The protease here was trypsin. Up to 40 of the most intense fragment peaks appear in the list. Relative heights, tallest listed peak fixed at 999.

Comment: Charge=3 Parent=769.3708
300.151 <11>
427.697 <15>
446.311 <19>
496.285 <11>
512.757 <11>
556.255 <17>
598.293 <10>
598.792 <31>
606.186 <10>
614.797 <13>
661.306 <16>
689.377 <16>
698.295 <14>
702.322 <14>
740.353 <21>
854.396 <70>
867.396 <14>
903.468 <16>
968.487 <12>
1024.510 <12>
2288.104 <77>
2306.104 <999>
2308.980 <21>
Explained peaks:
mz,ion
427.70,b(7)(2+)
496.29,b(4)
512.76,b(9)(2+)
598.29,y(10)(2+)
661.31,y(12)-H2O(2+)
689.38,y(6)
702.32,b(12)(2+)
740.35,b(6)
854.40,b(7)
903.47,y(8)
1024.51,b(9)
2306.10,p
Best match: ERPIDENLGSYEDVDEAVKK
Estimated confidence: high
Also possible: -
PTMs: none; Formula: C98H156N26O38; Matched intensity: 84%; Bonds covered: 7 of 19; Precursor neutral mass: 2305.091 Da; Order not shown by the fragments: E1-I4, D5-E6, L8-G9, Y11-E12, D13-V14, D15-K20